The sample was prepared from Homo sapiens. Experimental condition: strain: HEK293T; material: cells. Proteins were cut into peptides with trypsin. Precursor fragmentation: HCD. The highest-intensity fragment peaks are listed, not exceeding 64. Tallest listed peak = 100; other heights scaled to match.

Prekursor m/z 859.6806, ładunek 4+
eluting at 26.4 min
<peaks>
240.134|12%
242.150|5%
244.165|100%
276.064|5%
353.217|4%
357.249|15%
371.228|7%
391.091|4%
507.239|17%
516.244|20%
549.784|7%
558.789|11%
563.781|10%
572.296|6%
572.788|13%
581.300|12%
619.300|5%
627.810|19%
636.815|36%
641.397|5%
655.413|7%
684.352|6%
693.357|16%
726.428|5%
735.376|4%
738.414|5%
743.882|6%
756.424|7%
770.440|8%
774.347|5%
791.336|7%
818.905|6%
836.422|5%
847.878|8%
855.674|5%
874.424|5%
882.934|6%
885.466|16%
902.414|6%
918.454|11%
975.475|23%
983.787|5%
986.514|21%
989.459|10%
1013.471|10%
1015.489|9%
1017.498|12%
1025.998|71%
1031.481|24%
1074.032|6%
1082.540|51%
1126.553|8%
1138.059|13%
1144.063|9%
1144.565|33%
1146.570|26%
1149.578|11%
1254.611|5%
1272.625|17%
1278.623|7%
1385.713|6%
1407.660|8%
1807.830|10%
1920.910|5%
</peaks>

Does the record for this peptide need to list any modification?
Yes, specifically carbamidomethylation on C8.

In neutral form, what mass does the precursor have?
A neutral mass of 3434.693 Da follows from (m/z − 1.00728) × 4.

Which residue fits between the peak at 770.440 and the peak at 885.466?
Observed difference: 115.026. Matching residue: aspartate (D). Residue mass: 115.027.

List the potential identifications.
EKLKAADC[Carbamidomethyl]DLQITNAQTKEEYTDDNALIPK - confident

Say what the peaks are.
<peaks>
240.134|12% b2-H2O
242.150|5% internal LQ
244.165|100% y2
276.064|5% internal DC[Carbamidomethyl]
353.217|4% b3-H2O
357.249|15% y3
371.228|7% b3
391.091|4% internal DC[Carbamidomethyl]D
507.239|17% b9-H2O++
516.244|20% b9++
549.784|7% none
558.789|11% none
563.781|10% b10-H2O++
572.296|6% none
572.788|13% b10++
581.300|12% none
619.300|5% none
627.810|19% b11-H2O++
636.815|36% b11++
641.397|5% b6
655.413|7% y6
684.352|6% b12-H2O++
693.357|16% b12++
726.428|5% none
735.376|4% none
738.414|5% b7-H2O
743.882|6% b13++
756.424|7% b7
770.440|8% y7
774.347|5% none
791.336|7% none
818.905|6% y14++
836.422|5% b15++
847.878|8% none
855.674|5% none
874.424|5% y15-NH3++
882.934|6% y15++
885.466|16% y8
902.414|6% none
918.454|11% y16++
975.475|23% y17++
983.787|5% none
986.514|21% y9
989.459|10% b26+++
1013.471|10% b9-H2O
1015.489|9% none
1017.498|12% none
1025.998|71% y18++
1031.481|24% b9
1074.032|6% y19-NH3++
1082.540|51% y19++
1126.553|8% b10-H2O
1138.059|13% y20-NH3++
1144.063|9% b20++
1144.565|33% b10
1146.570|26% y20++
1149.578|11% y10
1254.611|5% b11-H2O
1272.625|17% b11
1278.623|7% y11
1385.713|6% b12
1407.660|8% y12
1807.830|10% none
1920.910|5% none
</peaks>